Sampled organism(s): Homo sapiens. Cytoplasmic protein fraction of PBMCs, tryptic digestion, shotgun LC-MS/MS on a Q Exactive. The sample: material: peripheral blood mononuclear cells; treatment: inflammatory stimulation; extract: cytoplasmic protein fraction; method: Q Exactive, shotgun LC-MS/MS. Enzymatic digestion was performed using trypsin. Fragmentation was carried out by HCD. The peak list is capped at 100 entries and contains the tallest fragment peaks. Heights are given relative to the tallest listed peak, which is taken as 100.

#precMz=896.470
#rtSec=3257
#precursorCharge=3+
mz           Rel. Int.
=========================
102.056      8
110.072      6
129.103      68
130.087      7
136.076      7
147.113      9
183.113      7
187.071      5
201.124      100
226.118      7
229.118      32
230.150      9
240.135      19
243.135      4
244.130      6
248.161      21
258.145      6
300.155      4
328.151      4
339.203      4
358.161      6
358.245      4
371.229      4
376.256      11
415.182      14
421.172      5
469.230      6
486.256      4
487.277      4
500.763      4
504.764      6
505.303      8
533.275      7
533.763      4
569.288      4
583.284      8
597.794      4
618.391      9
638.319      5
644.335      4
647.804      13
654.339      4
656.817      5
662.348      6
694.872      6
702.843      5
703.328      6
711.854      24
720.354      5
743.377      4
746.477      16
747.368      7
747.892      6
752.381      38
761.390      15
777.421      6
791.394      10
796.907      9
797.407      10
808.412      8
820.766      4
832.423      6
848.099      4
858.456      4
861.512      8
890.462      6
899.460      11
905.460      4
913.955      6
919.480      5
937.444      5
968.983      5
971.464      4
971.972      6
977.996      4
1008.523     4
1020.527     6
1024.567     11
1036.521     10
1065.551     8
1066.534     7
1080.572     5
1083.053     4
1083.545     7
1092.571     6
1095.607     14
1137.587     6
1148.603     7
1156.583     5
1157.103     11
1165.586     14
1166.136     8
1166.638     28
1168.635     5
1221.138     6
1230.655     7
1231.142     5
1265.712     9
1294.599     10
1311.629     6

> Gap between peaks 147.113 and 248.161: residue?
The gap equals 101.048 and corresponds to threonine (T), which has a residue mass of 101.048.

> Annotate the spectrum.
102.056 is Imm-E; 110.072 is Imm-H; 129.103 is y1-H2O; 130.087 is y1-NH3; 136.076 is Imm-Y; 147.113 is y1; 187.071 is int(EG); 201.124 is a2; 229.118 is b2; 230.150 is y2-H2O; 240.135 is int(EK-H2O); 243.135 is int(LE); 244.130 is int(DK); 248.161 is y2; 258.145 is int(EK); 300.155 is int(LEG); 358.161 is b3; 358.245 is y3-H2O; 371.229 is int(KLE); 376.256 is y3; 415.182 is b4; 421.172 is int(AAYD); 486.256 is int(EEKV); 505.303 is y4; 583.284 is b10++; 647.804 is b11++; 702.843 is b12-H2O++; 711.854 is b12++; 746.477 is y6; 752.381 is b13-H2O++; 761.390 is b13++; 777.421 is y20+++; 796.907 is b14++; 797.407 is b14++ iso1; 832.423 is b15++; 861.512 is y7; 890.462 is precursor-H2O+++; 899.460 is b8; 913.955 is b16++; 971.464 is b17++; 971.972 is b17++ iso1; 1008.523 is a9; 1024.567 is y8; 1036.521 is b9; 1080.572 is y18++; 1083.053 is b19-H2O++; 1083.545 is b19-NH3++; 1095.607 is y9; 1156.583 is b20++; 1166.638 is y10; 1221.138 is y21-H2O++; 1265.712 is y11; 1294.599 is b11

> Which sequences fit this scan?
DLEGLSQRHEEKVAAYDKLEKTK
Match probability: 99%